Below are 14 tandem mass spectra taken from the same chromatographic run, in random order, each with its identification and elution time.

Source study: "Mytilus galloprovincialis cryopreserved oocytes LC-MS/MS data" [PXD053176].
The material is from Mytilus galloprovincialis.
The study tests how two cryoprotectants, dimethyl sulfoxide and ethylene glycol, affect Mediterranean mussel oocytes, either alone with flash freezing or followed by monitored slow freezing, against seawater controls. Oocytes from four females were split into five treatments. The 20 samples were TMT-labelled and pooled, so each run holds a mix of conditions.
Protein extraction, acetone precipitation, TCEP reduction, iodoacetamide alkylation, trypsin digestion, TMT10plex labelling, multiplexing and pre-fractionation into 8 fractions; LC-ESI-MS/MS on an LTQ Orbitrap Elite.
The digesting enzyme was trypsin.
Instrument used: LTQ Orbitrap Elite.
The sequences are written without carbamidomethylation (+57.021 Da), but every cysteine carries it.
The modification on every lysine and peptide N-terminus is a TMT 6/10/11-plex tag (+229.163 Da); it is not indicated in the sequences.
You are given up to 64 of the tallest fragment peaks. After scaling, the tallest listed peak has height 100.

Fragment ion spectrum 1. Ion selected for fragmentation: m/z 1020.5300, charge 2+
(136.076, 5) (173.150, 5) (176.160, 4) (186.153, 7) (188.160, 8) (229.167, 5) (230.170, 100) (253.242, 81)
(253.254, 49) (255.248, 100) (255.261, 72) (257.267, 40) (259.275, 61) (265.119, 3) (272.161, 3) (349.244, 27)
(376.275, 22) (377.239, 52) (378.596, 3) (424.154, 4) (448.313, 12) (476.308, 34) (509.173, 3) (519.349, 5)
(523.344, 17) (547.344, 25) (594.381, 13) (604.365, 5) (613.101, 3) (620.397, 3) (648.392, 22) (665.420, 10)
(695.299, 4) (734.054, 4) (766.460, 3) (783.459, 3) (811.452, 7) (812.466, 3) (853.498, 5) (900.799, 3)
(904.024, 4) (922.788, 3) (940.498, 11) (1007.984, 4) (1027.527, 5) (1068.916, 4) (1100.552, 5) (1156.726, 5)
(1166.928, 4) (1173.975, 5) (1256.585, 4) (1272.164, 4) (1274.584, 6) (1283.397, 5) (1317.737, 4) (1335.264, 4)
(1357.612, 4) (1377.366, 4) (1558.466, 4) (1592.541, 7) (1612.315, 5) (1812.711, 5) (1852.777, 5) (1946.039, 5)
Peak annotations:
  136.076 imm. Y
  230.170 cleaved tag
  272.161 internal VAT
  349.244 a1
  376.275 y1
  377.239 b1
  448.313 a2
  476.308 b2
  519.349 a3
  523.344 y2
  547.344 b3
  594.381 y3
  620.397 a4
  648.392 b4
  665.420 y4
  766.460 y5
  783.459 a5
  811.452 b5
  853.498 y6
  940.498 b6
  1027.527 b7
  1100.552 y8
  1256.585 b9-H2O
  1274.584 b9
Best match: FVATYESCSTAAFK
Match probability: 0.99
RT: 127.8 min

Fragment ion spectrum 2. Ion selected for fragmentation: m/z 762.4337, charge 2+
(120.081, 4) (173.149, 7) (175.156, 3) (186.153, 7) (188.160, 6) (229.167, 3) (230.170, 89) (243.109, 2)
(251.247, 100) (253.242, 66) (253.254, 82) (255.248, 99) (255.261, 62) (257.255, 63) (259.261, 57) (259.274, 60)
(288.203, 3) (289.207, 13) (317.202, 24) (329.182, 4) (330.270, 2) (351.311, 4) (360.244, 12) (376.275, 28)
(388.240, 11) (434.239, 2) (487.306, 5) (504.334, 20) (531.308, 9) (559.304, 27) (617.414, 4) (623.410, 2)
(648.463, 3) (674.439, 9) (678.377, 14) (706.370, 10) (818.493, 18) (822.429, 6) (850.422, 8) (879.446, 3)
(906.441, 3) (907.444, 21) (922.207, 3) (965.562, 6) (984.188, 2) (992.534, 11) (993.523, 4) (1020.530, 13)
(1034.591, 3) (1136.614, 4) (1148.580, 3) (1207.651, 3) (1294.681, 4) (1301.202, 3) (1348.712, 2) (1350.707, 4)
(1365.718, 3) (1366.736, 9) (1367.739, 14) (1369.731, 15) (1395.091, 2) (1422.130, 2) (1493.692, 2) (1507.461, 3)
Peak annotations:
  120.081 imm. F
  230.170 cleaved tag
  243.109 internal AGN
  289.207 a1
  317.202 b1
  360.244 a2
  376.275 y1
  388.240 b2
  487.306 y2-NH3
  504.334 y2
  531.308 a4
  559.304 b4
  617.414 y3
  674.439 y4
  678.377 a5
  706.370 b5
  818.493 y6
  822.429 a7
  850.422 b7
  879.446 a8
  907.444 b8
  965.562 y7
  992.534 a9
  1020.530 b9
  1148.580 b10
Best match: SAGNFGSGIQK
Match probability: 0.99
RT: 88.0 min

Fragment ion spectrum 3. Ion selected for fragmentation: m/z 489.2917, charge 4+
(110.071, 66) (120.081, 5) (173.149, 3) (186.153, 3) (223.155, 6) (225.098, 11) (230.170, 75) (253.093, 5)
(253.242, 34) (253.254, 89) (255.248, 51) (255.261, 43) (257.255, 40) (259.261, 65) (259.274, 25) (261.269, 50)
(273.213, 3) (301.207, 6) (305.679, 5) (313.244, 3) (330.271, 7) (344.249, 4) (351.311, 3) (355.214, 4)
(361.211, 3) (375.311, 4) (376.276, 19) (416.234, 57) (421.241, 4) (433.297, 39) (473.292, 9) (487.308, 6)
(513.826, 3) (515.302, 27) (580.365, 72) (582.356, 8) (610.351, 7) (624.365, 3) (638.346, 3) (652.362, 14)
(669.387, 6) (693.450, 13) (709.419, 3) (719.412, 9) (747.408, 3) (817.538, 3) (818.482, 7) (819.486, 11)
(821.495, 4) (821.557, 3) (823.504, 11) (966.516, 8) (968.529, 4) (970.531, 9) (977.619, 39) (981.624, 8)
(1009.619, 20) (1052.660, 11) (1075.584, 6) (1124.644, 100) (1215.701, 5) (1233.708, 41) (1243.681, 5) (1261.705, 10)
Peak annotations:
  110.071 imm. H
  120.081 imm. F
  230.170 cleaved tag
  273.213 a1
  301.207 b1
  376.276 y1
  416.234 b2
  421.241 b7^3
  433.297 y2
  487.308 a3
  515.302 b3
  580.365 y3
  610.351 internal HKD
  624.365 a4
  652.362 b4
  693.450 y4
  709.419 internal DVHK
  747.408 internal HKDH
  981.624 a5
  1009.619 b5
  1124.644 b6
  1233.708 a7
  1261.705 b7
Best match: ADVHKDHIFGK
Match probability: 0.99
RT: 79.0 min

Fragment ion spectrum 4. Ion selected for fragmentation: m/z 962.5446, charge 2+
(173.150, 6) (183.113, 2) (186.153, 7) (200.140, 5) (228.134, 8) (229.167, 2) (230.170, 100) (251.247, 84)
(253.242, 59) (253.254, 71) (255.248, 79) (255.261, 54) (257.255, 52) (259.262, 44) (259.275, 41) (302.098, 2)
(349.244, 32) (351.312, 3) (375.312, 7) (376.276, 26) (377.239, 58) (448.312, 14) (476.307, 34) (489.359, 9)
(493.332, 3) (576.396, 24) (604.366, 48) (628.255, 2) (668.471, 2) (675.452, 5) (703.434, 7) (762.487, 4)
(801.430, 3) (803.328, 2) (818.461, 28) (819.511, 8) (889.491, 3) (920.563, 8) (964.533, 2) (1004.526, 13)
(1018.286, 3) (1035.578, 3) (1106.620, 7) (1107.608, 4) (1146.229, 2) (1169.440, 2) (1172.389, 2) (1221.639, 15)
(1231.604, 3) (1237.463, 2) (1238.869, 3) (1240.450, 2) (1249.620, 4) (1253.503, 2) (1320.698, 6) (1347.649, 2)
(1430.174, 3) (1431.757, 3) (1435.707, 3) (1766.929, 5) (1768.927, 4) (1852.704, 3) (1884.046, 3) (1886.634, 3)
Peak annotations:
  230.170 cleaved tag
  302.098 internal DAD
  349.244 a1
  376.276 y1
  377.239 b1
  448.312 a2
  476.307 b2
  489.359 y2
  576.396 y3
  604.366 b3
  675.452 y4
  703.434 b4
  762.487 y5
  801.430 b5-NH3
  818.461 b5
  819.511 y6
  889.491 b6
  920.563 y7
  1004.526 b7
  1035.578 y8
  1106.620 y9
  1221.639 y10
  1231.604 b10-H2O
  1249.620 b10
  1320.698 y11
  1431.757 y12-NH3
  1435.707 b12
Best match: FVQVDADTGSVSLK
Match probability: 0.99
RT: 133.5 min

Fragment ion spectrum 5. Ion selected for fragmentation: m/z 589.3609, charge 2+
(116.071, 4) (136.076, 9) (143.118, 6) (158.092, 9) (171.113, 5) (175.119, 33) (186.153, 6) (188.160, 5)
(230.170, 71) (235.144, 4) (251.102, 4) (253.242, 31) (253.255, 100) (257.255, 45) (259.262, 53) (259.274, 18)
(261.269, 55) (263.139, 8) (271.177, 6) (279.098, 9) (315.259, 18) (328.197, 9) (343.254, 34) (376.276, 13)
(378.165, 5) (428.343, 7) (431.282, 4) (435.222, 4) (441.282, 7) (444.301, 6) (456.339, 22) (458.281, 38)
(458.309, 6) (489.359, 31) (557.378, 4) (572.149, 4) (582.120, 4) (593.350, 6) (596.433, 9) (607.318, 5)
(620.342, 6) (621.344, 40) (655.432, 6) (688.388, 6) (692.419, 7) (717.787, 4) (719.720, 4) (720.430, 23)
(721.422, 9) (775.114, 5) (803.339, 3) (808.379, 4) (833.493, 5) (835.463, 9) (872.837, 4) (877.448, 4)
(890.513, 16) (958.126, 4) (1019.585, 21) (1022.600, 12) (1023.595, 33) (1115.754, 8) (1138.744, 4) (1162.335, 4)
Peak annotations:
  136.076 imm. Y
  158.092 y1-NH3
  175.119 y1
  230.170 cleaved tag
  271.177 y2-NH3
  315.259 a1
  328.197 y3-NH3
  343.254 b1
  378.165 internal DYV
  441.282 y4-NH3
  458.281 b2
  458.309 y4
  557.378 y5
  593.350 a3
  621.344 b3
  720.430 y6
  833.493 b5
  835.463 y7
  890.513 b6
Best match: LDYVLGLR
Match probability: 0.99
RT: 148.7 min

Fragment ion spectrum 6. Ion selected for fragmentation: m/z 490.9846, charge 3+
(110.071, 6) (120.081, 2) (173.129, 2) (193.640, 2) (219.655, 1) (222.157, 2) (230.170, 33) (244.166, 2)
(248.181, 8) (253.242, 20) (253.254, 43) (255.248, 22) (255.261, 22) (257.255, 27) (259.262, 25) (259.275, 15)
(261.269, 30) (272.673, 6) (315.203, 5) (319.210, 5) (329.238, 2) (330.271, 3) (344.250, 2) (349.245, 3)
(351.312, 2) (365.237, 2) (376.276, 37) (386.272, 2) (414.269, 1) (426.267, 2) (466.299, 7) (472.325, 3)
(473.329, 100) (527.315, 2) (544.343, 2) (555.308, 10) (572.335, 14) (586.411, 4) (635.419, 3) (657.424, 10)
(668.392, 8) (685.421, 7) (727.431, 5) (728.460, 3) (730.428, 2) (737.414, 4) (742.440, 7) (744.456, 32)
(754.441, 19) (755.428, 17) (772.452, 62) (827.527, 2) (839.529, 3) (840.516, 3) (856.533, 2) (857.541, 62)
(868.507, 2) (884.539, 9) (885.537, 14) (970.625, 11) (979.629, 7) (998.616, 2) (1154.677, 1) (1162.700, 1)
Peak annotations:
  193.640 b1^2
  230.170 cleaved tag
  376.276 y1
  386.272 b1
  426.267 b2-NH3
  473.329 y2
  544.343 a3
  555.308 b3-NH3
  572.335 b3
  586.411 y3
  657.424 a4
  668.392 b4-NH3
  685.421 b4
  744.456 a5
  754.441 b5-H2O
  755.428 b5-NH3
  772.452 b5
  857.541 a6
  868.507 b6-NH3
  885.537 b6
  970.625 a7
  998.616 b7
Best match: RGELSIIPK
Match probability: 0.99
RT: 94.5 min

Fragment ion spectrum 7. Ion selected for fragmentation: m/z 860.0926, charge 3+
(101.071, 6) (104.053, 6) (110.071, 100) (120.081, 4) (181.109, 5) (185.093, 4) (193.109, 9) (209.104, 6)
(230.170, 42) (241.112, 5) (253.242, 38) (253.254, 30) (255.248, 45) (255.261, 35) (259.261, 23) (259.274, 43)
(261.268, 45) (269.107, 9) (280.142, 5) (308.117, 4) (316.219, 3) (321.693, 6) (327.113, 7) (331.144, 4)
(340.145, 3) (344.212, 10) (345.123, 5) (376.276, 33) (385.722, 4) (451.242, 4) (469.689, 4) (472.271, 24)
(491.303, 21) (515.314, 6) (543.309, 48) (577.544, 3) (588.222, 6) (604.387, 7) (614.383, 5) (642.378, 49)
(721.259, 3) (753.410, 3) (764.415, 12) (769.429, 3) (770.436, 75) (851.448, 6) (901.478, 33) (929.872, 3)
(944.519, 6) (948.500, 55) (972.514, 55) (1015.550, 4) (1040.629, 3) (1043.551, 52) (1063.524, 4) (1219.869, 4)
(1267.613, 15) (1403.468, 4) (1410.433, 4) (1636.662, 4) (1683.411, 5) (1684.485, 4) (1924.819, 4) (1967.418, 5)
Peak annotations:
  101.071 imm. Q
  104.053 imm. M
  110.071 imm. H
  120.081 imm. F
  181.109 internal AH-CO
  185.093 internal PS
  209.104 internal AH
  230.170 cleaved tag
  241.112 internal HM-CO
  269.107 internal HM
  280.142 internal AAH
  316.219 a1
  327.113 internal PSC-H2O
  331.144 internal QMA
  340.145 internal AHM
  344.212 b1
  345.123 internal PSC
  376.276 y1
  472.271 b2
  491.303 y2
  515.314 a3
  543.309 b3
  604.387 y3
  614.383 a4
  642.378 b4
  753.410 b5-NH3
  764.415 y4
  770.436 b5
  851.448 y5
  901.478 b6
  944.519 a7
  948.500 y6
  972.514 b7
  1015.550 a8
  1043.551 b8
  1063.524 y7
  1267.613 y9
Best match: NQAVQMAAHMGFDPSCIDK
Match probability: 0.99
RT: 131.2 min

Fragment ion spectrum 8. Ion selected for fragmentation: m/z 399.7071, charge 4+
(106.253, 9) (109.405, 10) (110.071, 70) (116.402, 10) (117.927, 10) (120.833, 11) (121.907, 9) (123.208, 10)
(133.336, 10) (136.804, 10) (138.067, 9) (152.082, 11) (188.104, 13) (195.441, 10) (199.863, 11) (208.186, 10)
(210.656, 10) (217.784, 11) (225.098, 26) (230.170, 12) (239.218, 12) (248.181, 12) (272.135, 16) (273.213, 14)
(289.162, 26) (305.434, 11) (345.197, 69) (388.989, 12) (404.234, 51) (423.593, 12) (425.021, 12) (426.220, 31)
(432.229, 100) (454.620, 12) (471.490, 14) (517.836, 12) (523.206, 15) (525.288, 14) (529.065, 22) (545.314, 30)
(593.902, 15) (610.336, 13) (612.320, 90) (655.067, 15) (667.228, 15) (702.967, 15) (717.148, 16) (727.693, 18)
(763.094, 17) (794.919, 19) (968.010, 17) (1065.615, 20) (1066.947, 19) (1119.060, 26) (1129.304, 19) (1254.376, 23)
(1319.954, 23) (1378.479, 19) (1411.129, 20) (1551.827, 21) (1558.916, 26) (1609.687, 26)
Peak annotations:
  110.071 imm. H
  230.170 cleaved tag
  272.135 y2-NH3
  289.162 y2
  345.197 b1
  404.234 a2
  426.220 y3
  432.229 b2
  525.288 y4
  545.314 b3
  612.320 y5
Best match: DSLNTSHSVHNR
Match probability: 0.99
RT: 35.4 min

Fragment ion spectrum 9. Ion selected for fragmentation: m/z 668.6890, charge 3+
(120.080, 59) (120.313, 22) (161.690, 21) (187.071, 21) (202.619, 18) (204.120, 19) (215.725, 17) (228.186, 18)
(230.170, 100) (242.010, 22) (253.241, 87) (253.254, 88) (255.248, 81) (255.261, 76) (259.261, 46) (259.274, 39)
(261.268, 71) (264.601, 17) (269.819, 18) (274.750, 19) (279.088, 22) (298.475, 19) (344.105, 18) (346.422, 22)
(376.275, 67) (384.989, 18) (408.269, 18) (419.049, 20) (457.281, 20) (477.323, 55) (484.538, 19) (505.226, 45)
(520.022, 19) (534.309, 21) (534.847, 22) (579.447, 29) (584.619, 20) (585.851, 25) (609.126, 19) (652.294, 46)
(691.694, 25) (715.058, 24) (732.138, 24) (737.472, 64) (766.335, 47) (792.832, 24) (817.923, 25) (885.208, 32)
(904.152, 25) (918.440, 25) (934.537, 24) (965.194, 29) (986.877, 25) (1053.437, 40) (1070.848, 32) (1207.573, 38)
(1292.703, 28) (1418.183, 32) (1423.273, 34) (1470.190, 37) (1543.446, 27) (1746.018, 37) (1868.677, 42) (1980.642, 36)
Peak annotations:
  120.080 imm. F
  230.170 cleaved tag
  376.275 y1
  477.323 y2
  505.226 b2
  652.294 b3
  737.472 y4
  766.335 b4
  1053.437 b7
Best match: CDFNTGELTFLTK
Match probability: 0.99
RT: 155.0 min

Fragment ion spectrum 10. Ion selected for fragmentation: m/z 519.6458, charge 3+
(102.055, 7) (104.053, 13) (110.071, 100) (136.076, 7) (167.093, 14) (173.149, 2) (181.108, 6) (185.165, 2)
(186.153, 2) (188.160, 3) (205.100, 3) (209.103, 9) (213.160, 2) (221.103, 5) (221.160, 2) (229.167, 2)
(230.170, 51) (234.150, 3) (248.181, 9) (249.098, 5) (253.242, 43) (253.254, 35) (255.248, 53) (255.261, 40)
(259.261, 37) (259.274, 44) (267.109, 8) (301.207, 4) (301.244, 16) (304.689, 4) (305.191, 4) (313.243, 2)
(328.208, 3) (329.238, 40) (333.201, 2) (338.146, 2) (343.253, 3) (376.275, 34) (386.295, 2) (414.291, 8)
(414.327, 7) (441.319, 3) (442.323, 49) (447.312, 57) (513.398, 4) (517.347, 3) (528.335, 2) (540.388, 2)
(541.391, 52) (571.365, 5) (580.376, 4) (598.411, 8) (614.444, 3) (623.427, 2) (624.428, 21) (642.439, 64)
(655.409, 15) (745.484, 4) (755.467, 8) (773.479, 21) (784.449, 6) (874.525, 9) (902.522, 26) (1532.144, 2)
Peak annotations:
  102.055 imm. E
  104.053 imm. M
  110.071 imm. H
  181.108 internal HA-CO
  185.165 internal IV-CO
  209.103 internal HA
  213.160 internal IV
  230.170 cleaved tag
  249.098 internal EH-H2O
  267.109 internal EH
  301.244 a1
  328.208 y4^2
  329.238 b1
  338.146 internal EHA
  376.275 y1
  414.327 a2
  442.323 b2
  447.312 y2
  513.398 a3
  541.391 b3
  614.444 a4
  624.428 b4-H2O
  642.439 b4
  655.409 y4
  745.484 a5
  755.467 b5-H2O
  773.479 b5
  784.449 y5
  874.525 a6
  902.522 b6
Best match: VIVTMEHAAK
Match probability: 0.99
RT: 93.3 min

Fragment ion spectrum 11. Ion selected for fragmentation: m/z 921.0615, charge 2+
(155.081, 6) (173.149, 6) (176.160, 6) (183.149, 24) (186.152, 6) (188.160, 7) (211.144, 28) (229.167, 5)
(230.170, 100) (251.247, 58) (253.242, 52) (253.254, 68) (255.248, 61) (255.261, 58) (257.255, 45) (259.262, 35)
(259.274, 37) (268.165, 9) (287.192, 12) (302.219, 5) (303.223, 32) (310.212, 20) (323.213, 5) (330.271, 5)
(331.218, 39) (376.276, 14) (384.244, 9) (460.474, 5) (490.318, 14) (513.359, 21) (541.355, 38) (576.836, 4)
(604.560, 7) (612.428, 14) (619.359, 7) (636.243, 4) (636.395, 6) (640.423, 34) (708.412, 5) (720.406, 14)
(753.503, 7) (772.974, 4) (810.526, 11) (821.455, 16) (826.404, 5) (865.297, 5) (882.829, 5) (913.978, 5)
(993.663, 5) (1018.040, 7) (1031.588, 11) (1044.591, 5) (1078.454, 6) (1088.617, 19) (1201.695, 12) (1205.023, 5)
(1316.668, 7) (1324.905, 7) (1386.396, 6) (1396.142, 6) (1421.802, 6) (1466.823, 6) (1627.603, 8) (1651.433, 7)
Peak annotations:
  230.170 cleaved tag
  268.165 internal LGP
  303.223 a1
  310.212 internal PIV
  331.218 b1
  376.276 y1
  490.318 y2
  513.359 a3
  541.355 b3
  612.428 a4
  619.359 y3
  640.423 b4
  720.406 y4
  753.503 b5
  810.526 b6
  821.455 y5
  1031.588 y7
  1088.617 y8
  1201.695 y9
Best match: TPIVLGPLTTENK
Match probability: 0.99
RT: 134.1 min

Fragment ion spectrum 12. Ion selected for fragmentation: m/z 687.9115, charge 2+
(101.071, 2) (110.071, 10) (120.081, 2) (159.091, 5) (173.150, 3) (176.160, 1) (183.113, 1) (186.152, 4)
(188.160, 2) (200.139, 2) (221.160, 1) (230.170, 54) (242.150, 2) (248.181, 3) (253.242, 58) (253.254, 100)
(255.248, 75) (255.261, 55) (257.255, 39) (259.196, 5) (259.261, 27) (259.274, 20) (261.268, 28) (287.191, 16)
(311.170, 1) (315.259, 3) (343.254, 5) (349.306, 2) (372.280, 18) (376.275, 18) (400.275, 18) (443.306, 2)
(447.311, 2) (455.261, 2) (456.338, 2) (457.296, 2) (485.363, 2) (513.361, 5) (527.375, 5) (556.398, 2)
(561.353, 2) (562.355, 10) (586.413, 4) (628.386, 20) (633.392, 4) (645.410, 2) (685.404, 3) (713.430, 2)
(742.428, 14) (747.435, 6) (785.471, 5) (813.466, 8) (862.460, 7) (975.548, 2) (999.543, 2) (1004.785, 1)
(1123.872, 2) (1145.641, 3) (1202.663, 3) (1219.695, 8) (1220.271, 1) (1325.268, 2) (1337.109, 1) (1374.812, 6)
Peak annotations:
  159.091 imm. W
  230.170 cleaved tag
  259.196 a1
  287.191 b1
  372.280 a2
  376.275 y1
  400.275 b2
  485.363 a3
  513.361 b3
  562.355 y2
  628.386 b4
  633.392 y3
  742.428 b5
  747.435 y4
  785.471 a6
  813.466 b6
  862.460 y5
  975.548 y6
  999.543 b7
  1374.812 p
Best match: GIIDNAWK
Match probability: 0.99
RT: 118.1 min

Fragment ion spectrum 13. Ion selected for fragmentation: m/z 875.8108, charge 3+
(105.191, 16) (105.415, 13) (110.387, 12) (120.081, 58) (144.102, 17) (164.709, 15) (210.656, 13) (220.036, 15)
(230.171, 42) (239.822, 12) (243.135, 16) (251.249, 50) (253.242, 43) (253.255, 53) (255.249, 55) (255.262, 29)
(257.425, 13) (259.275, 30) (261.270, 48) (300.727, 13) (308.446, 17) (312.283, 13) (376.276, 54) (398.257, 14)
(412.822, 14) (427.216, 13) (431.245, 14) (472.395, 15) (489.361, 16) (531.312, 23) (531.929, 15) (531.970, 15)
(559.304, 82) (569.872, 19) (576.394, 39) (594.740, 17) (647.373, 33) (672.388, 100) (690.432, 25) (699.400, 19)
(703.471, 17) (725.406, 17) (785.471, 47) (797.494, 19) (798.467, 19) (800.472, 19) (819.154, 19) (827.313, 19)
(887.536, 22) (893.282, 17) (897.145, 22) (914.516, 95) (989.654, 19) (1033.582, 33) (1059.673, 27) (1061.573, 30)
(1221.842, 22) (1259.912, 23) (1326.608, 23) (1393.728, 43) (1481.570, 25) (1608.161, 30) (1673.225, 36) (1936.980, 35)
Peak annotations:
  120.081 imm. F
  230.171 cleaved tag
  376.276 y1
  431.245 b2
  489.361 y2
  531.312 a3
  559.304 b3
  576.394 y3
  672.388 b4
  690.432 y4
  785.471 b5
  914.516 b6
  1033.582 a7
  1061.573 b7
Best match: SNQLIEFLSSSDASNLNSIK
Match probability: 0.99
RT: 170.8 min

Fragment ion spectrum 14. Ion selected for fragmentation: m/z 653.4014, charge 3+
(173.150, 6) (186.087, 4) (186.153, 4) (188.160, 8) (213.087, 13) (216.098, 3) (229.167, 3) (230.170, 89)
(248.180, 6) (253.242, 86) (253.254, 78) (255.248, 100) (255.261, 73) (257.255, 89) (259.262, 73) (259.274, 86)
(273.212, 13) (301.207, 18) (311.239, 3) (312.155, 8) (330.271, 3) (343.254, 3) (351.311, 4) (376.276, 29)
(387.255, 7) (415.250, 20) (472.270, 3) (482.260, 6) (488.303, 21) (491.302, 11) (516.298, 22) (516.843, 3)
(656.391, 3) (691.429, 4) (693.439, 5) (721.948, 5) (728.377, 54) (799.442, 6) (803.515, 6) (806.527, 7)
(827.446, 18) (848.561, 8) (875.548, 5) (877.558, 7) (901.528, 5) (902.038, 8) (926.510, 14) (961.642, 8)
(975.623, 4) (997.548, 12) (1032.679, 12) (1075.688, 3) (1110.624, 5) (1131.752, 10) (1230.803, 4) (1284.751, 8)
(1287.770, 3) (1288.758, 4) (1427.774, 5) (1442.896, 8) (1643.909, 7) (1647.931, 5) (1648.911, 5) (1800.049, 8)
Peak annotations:
  230.170 cleaved tag
  273.212 a1
  301.207 b1
  312.155 internal PDV
  376.276 y1
  387.255 a2
  415.250 b2
  482.260 internal PDVVA
  488.303 a3
  491.302 y2
  516.298 b3
  516.843 y5^2
  721.948 y9^2
  728.377 b5
  827.446 b6
  848.561 y3
  926.510 b7
  961.642 y4
  997.548 b8
  1032.679 y5
  1110.624 b9
  1131.752 y6
  1442.896 y9
Best match: ANTPDVVALKDK
Match probability: 0.99
RT: 101.4 min